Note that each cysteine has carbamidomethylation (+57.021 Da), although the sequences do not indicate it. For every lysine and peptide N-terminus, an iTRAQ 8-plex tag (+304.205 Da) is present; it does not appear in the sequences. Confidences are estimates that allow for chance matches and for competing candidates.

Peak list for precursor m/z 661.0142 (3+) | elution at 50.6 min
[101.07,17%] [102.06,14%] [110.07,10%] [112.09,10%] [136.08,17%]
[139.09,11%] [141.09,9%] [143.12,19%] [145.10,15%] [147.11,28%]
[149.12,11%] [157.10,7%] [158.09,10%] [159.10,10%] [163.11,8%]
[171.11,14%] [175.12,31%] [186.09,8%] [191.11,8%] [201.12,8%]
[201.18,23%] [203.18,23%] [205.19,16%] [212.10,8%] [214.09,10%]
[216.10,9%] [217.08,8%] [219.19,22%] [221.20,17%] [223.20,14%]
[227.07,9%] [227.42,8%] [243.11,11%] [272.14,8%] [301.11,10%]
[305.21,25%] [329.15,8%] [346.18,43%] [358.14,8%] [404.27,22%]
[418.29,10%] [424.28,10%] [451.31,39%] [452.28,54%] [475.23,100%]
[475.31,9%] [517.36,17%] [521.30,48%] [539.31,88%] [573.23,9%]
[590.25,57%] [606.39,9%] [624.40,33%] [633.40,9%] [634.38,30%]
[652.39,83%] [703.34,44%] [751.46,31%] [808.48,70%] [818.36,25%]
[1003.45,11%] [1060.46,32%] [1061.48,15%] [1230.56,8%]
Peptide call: FSLVGIGGQDLN(+0.98)EGNR
Probability correct: 99%
Competing matches: none
PTMs: deamidation on N12
Monoisotopic mass: 1980.0219 Da
Share of listed intensity explained: 70%
Backbone bonds with an ion: 13 of 15
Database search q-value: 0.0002
Precursor neutral mass: 1980.021 Da
Ion assignments: [(101.07, "imm(Q)"), (102.06, "imm(E)"), (112.09, "imm(R-NH3)"), (143.12, "int(GI-CO)"), (157.10, "int(VG)"), (158.09, "y1-NH3"), (171.11, "int(GI)"), (175.12, "y1"), (186.09, "int(GQ)"), (201.12, "int(SL)"), (243.11, "int(GGQ)"), (272.14, "y2-NH3"), (301.11, "int(GQD)"), (305.21, "intact tag"), (329.15, "y3-NH3"), (346.18, "y3"), (358.14, "int(GGQD)"), (424.28, "a1"), (452.28, "b1"), (475.23, "y4"), (521.30, "b2-H2O"), (539.31, "b2"), (573.23, "y5-NH3"), (590.25, "y5"), (624.40, "a3"), (634.38, "b3-H2O"), (652.39, "b3"), (703.34, "y6"), (751.46, "b4"), (808.48, "b5"), (818.36, "y7"), (1003.45, "y9"), (1060.46, "y10"), (1230.56, "y12")]

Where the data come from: The origin of the sample is Capra hircus. The peptides result from digestion with trypsin. Mass spectrometer used: Q Exactive HF.